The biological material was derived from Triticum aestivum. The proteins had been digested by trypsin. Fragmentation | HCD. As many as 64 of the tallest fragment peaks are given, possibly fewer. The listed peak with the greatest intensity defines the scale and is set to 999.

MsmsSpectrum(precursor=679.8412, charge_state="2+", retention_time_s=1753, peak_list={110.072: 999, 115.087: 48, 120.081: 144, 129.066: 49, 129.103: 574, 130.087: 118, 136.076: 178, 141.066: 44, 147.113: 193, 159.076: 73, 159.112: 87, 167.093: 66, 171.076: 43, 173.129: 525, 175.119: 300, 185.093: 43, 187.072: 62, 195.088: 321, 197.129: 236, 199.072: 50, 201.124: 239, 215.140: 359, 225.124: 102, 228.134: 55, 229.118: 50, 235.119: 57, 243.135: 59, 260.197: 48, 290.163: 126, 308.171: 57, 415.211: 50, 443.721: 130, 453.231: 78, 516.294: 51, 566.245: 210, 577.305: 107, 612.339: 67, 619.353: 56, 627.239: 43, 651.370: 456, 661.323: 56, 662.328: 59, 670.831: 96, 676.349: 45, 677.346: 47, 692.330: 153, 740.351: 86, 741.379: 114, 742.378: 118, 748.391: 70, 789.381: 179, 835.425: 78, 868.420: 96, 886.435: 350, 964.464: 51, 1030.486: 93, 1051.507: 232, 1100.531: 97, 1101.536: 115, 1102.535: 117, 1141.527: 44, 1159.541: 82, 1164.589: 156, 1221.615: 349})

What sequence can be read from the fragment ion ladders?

Precursor (2+) at m/z 679.8412: neutral mass 1357.668 Da.

The y ions, taken from the C-terminus, build up from water plus a proton (19.018):
y1 175.119: +156.101 = R
y ion 619.353: +444.234 = an unread stretch
y ion 748.391: +129.038 = E
y ion 835.425: +87.034 = S
y ion 964.464: +129.039 = E
y ion 1051.507: +87.043 = S
y ion 1164.589: +113.082 = L/I
y ion 1221.615: +57.026 = G
MH+ - last y ion: 137.06 = H

Stepping through the b ions from the N-terminus, beginning from a proton (1.007):
b2 195.088: +194.081 = possibly G + H (order not shown)
b3 308.171: +113.083 = L/I

From these steps alone: HGLSESE[gap 444.234]R. Each L may be isoleucine.

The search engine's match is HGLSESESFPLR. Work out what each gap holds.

- SFPL: calculated 444.237, observed 444.234
The whole peptide comes to 1357.663 Da, against 1357.668 measured.

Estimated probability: 99%
Peak labels: [(110.072, "Imm-H"), (120.081, "Imm-F"), (167.093, "a2"), (175.119, "y1"), (195.088, "b2"), (290.163, "b3-H2O"), (308.171, "b3"), (619.353, "y5"), (670.831, "parent-H2O^2+"), (748.391, "y6"), (835.425, "y7"), (964.464, "y8"), (1051.507, "y9"), (1164.589, "y10"), (1221.615, "y11")]
Likely co-fragmented peptide: TVEGSPPDGMELK [z=2] - y1 147.113, b2 201.124, y2 260.197, y5 577.305, y6 692.330, y7 789.381, y8 886.435, y10 1030.486